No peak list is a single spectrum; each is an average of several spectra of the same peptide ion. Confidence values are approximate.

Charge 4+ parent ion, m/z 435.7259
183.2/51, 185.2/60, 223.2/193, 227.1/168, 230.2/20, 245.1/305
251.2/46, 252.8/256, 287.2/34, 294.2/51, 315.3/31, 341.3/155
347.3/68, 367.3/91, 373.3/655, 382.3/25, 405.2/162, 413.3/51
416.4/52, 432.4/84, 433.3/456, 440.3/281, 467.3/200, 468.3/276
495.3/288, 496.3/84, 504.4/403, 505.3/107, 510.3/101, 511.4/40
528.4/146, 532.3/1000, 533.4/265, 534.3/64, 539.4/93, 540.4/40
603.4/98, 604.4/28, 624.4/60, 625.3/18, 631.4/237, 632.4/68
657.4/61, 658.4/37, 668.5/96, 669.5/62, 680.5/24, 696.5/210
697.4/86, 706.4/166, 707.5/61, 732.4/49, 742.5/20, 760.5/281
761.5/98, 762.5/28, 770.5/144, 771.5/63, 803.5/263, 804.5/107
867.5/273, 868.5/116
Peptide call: M[+15.9949]REVVELPM[+15.9949]LHPEK
How sure: firm
Order not fixed by the main ion series: M1-E3, M9-L10, P12-K14
Ion assignments:
b2-17: 287.2
y3: 373.3
a3: 405.2
b3: 433.3
a4: 504.4
y4: 510.3
y4 isotope: 511.4
b4: 532.3
b4 isotope: 533.4
a5: 603.4
b5: 631.4
b5 isotope: 632.4
a6: 732.4
b6-18: 742.5
b6: 760.5
b6 isotope: 761.5
y6: 770.5
y6 isotope: 771.5
y7: 867.5
y7 isotope: 868.5

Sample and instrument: The sample originates from Zea mays. Fragmentation = HCD. Fragments were measured at unit resolution, so match them within 0.5 m/z.